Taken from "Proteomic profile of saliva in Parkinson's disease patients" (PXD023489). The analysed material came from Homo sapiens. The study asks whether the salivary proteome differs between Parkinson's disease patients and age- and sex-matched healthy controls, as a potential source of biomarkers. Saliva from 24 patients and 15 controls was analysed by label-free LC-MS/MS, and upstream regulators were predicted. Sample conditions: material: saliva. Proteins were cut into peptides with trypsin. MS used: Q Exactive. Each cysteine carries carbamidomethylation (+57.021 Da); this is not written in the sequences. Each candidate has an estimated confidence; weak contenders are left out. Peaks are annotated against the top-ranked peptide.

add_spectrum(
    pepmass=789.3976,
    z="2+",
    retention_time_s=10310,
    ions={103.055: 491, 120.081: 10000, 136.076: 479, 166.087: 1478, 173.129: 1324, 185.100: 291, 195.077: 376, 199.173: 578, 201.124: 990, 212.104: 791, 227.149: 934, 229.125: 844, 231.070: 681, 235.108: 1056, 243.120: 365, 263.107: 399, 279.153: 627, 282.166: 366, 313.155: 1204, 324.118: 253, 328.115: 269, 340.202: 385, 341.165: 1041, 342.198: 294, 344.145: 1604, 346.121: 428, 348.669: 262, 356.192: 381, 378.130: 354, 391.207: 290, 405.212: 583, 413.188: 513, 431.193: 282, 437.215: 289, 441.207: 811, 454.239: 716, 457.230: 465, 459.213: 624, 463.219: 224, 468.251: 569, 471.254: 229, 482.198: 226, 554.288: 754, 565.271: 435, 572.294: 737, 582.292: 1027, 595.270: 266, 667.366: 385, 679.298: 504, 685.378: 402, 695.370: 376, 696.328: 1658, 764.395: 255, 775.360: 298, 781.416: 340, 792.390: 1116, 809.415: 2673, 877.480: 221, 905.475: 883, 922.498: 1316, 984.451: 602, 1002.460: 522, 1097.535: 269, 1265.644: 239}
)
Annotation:
ion	m/z
immonium F	120.081
y1	166.087
b2-NH3	195.077
b2	212.104
y2	313.155
b3-NH3	324.118
int LDD	344.145
int LQN	356.192
int DDF	378.130
b4	454.239
int LLDD	457.230
b5-NH3	565.271
b5	582.292
b6-NH3	679.298
int PELQNL	695.370
b6	696.328
b7-NH3	792.390
b7	809.415
b8-NH3	905.475
b8	922.498
b11	1265.644
Matches:
1. NPELQNLLLDDFF | high
PTMs: none
Bond coverage: 8 of 12
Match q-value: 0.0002
Source protein: 6-phosphogluconate dehydrogenase, decarboxylating (PGD, P52209)
Cleavage: one end was not made by the enzyme
Order taken from the database: N1-P2, E3-L4, L9-D11